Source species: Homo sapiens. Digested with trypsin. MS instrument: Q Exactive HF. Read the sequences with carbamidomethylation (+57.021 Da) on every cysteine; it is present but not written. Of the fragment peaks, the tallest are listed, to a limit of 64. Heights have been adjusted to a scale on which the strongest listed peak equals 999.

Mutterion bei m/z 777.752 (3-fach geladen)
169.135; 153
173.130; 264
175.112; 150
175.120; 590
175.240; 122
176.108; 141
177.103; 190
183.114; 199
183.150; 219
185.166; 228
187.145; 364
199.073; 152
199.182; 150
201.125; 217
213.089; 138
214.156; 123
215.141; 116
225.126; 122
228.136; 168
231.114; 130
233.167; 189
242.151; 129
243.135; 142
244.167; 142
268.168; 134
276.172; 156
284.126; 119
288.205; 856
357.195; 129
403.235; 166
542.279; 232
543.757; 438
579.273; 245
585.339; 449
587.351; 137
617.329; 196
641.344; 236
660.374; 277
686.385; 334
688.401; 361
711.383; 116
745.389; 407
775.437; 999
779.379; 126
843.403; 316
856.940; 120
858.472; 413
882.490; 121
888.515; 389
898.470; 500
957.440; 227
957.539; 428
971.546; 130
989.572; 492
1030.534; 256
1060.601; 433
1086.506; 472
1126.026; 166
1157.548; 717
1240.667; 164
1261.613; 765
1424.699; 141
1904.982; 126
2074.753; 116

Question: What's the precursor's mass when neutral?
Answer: Take the m/z, subtract 1.00728, multiply what remains by 3, and you get 2330.234 Da.

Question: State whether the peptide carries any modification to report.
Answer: No.

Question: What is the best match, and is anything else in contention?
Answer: RISLDTPDFTDIVLQVDDIR
Estimated confidence: 99%
Runners-up: -

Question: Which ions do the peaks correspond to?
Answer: 175.120 is y1; 288.205 is y2; 403.235 is y3; 617.329 is y5; 745.389 is y6; 858.472 is y7; 957.539 is y8; 585.339 is b5; 686.385 is b6; 898.470 is b8; 1261.613 is b11

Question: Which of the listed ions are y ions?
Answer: y1, y2, y3, y5, y6, y7 and y8.

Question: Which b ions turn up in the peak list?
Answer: b5, b6, b8 and b11.